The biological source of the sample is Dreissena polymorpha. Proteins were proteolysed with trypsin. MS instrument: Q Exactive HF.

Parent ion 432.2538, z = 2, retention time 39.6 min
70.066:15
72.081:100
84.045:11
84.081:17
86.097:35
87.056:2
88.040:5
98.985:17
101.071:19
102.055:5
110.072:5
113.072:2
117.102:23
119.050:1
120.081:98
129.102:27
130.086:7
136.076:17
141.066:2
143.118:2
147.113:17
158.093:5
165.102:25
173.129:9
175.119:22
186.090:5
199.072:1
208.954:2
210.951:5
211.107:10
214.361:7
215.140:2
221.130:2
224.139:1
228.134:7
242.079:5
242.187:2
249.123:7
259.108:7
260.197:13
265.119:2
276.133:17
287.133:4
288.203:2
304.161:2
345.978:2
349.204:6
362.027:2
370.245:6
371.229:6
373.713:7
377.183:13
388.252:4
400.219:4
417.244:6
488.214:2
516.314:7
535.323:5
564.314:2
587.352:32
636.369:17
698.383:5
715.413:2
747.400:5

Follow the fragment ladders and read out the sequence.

The precursor at m/z 432.2538 with charge 2+ has a neutral mass of 862.493 Da.

We read the y series from the C-terminus, starting from water plus a proton (19.018):
y1 147.113: +128.095 = K
y2 260.197: +113.084 = L/I
y3 388.252: +128.055 = Q
y4 535.323: +147.071 = F
y5 636.369: +101.046 = T
Step from the final y ion to the whole peptide (MH+): 227.13 = a gap (could be A + R, or L/I + N, or Q + V, in either order)

Partial sequence: [227.13]TFQLK. Mass does not tell L from I, so L stands for either.

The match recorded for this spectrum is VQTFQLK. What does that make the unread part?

227.13 = VQ (calculated 227.127)
Its calculated mass is 862.491 Da, and the precursor gives 862.493.

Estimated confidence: 98%
Peak identities: imm(V) = 72.08, imm(Q-NH3) = 84.05, imm(K-NH3) = 84.08, imm(L/I) = 86.10, imm(Q) = 101.07, imm(F) = 120.08, y1-H2O = 129.10, y1-NH3 = 130.09, y1 = 147.11, b2-NH3 = 211.11, TF-CO internal = 221.13, b2 = 228.13, y2-H2O = 242.19, TF internal = 249.12, y2 = 260.20, y3-H2O = 370.25, y3-NH3 = 371.23, y6-H2O 2+ = 373.71, QTF internal = 377.18, y3 = 388.25, y4 = 535.32, y5 = 636.37, y6-NH3 = 747.40
Looks chimeric with: FQAVLER [z=2] - y1 = 175.12, b2 = 276.13, y2 = 304.16, y3 = 417.24, y4 = 516.31, y5 = 587.35, y6 = 715.41